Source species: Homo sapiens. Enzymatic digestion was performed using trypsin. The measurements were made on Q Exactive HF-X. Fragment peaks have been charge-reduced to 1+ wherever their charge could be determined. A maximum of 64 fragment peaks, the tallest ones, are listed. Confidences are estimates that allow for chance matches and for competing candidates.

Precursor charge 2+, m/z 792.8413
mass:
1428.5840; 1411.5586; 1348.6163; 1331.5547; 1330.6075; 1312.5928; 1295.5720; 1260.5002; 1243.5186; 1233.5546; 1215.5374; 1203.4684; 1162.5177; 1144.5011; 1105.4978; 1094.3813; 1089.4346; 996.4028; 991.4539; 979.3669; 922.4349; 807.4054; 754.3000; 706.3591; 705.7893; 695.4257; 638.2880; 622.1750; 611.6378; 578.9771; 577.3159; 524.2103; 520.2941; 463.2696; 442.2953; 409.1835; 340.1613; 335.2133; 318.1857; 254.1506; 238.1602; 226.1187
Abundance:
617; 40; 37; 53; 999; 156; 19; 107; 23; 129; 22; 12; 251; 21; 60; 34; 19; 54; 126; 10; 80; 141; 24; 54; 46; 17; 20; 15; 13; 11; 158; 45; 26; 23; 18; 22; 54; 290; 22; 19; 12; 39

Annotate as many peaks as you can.
y2 +GR[+6.0201]	238.16
y3 +P	335.21
y4 +Q	463.27
y5 +G	520.29
y6 +G	577.32
y7 +E	706.36
y8 +T	807.41
y9 +D	922.43
y10 +S[+79.9663]	1089.43
y11 +N	1203.47
y12 +G	1260.50
y14 +PA	1428.58
b3 +GVP	254.15
y3-NH3	318.19
y10-H3PO4	991.45
y11-H3PO4	1105.50
y12-H3PO4	1162.52
y13-H3PO4	1233.55
y14-H3PO4	1330.61
y14-NH3	1411.56
y14-H2O++	705.79
int QP	226.12
int PAGN	340.16

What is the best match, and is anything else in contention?
GVPAGNS[+79.9663]DTEGGQPGR[+6.0201], very high, 99%